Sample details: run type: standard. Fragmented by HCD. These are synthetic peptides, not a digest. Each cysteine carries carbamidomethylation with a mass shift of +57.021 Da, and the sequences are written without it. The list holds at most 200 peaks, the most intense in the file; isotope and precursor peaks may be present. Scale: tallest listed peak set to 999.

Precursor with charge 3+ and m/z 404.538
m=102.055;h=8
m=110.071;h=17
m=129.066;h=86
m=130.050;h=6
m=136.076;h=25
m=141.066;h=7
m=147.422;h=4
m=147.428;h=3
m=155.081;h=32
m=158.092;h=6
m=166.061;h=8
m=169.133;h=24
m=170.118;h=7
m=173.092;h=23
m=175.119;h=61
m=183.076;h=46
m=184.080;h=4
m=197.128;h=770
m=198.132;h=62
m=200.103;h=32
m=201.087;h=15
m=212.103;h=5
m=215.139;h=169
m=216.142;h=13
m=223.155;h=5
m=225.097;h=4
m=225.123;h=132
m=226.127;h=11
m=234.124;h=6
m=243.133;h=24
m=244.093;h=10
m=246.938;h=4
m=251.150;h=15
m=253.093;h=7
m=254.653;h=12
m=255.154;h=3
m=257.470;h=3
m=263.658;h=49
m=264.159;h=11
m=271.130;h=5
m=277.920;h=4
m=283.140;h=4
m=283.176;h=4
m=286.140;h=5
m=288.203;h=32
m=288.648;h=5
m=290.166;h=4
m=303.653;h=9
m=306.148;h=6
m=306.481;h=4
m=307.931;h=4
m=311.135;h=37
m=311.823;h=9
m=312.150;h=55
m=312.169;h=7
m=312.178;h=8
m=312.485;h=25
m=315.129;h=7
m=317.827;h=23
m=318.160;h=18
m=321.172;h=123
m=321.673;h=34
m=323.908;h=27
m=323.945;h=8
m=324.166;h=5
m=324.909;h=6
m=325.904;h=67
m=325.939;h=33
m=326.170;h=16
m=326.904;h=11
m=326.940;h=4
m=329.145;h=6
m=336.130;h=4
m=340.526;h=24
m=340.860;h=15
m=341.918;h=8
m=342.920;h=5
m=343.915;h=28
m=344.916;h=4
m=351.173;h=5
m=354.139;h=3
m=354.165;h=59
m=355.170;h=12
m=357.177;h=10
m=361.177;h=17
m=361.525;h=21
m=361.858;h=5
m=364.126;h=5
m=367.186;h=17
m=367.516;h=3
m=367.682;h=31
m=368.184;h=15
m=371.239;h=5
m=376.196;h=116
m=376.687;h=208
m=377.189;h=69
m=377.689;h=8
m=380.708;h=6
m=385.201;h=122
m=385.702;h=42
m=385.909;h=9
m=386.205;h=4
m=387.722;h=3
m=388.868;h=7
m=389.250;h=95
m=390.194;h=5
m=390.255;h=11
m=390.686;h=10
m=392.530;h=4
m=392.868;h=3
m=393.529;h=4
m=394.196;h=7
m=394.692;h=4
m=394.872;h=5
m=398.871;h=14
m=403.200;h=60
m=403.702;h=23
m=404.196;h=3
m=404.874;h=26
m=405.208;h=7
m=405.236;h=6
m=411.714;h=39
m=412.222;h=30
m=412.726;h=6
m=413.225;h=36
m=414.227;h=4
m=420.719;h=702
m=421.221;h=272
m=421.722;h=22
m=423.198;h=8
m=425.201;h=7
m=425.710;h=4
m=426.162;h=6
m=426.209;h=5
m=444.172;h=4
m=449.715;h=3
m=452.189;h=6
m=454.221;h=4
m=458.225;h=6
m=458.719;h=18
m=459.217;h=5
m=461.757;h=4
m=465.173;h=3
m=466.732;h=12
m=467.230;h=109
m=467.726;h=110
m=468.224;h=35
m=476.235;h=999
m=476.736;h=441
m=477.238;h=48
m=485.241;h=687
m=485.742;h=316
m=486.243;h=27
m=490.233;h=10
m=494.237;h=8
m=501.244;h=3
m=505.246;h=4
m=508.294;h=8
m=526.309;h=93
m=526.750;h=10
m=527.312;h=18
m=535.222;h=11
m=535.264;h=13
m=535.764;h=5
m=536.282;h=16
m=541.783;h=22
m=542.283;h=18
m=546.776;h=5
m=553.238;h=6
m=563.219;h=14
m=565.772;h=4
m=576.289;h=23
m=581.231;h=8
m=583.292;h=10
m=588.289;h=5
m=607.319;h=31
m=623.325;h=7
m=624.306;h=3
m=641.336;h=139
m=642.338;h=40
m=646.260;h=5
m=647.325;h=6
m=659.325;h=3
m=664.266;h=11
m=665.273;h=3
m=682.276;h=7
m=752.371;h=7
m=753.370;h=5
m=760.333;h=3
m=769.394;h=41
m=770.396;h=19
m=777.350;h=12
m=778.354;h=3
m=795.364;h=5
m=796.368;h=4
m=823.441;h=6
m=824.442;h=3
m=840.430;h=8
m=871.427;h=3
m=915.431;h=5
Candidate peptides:
1) EIEAQDHTIR (prob. 0.99)
Formula: C50H82N16O19
Calculated monoisotopic mass: 1210.5942 Da
Backbone bonds with an ion: 9 of 9
Residues the ladder does not order: none
Peak annotations: {"102.06": "a1", "110.07": "imm. H", "158.09": "y1-NH3", "173.09": "int EA-CO", "175.12": "y1", "183.08": "int EA-H2O", "184.08": "int EA-H2O isotope", "200.10": "int AQ", "201.09": "int EA", "215.14": "a2", "216.14": "a2 isotope", "225.10": "int DH-CO", "225.12": "b2-H2O", "226.13": "b2-H2O isotope", "243.13": "b2", "244.09": "int QD", "253.09": "int DH", "254.65": "y4-H2O²⁺", "255.15": "y4-H2O²⁺ isotope", "263.66": "y4²⁺", "264.16": "y4²⁺ isotope", "288.20": "y2", "311.14": "int EAQ-H2O", "312.17": "y5-H2O²⁺", "315.13": "int AQD", "321.17": "y5²⁺", "321.67": "y5²⁺ isotope", "329.15": "int EAQ", "336.13": "int DHT-H2O", "354.14": "int DHT", "354.17": "b3-H2O", "355.17": "b3-H2O isotope", "361.53": "y9³⁺", "361.86": "y9³⁺ isotope", "371.24": "y3-H2O", "376.20": "y6-H2O²⁺", "376.69": "y6-NH3²⁺", "377.19": "y6-NH3²⁺ isotope", "377.69": "y6-NH3²⁺ 2nd isotope", "385.20": "y6²⁺", "385.70": "y6²⁺ isotope", "386.21": "y6²⁺ 2nd isotope", "389.25": "y3", "390.26": "y3 isotope", "411.71": "y7-H2O²⁺", "420.72": "y7²⁺", "421.22": "y7²⁺ isotope", "421.72": "y7²⁺ 2nd isotope", "425.20": "b4-H2O", "444.17": "int EAQD", "452.19": "int AQDH", "476.24": "y8-H2O²⁺", "476.74": "y8-H2O²⁺ isotope", "477.24": "y8-H2O²⁺ 2nd isotope", "485.24": "y8²⁺", "485.74": "y8²⁺ isotope", "486.24": "y8²⁺ 2nd isotope", "508.29": "y4-H2O", "526.31": "y4", "527.31": "y4 isotope", "541.78": "y9²⁺", "542.28": "y9²⁺ isotope", "623.33": "y5-H2O", "624.31": "y5-NH3", "641.34": "y5", "642.34": "y5 isotope", "752.37": "y6-NH3", "753.37": "y6-NH3 isotope", "769.39": "y6", "770.40": "y6 isotope", "840.43": "y7"}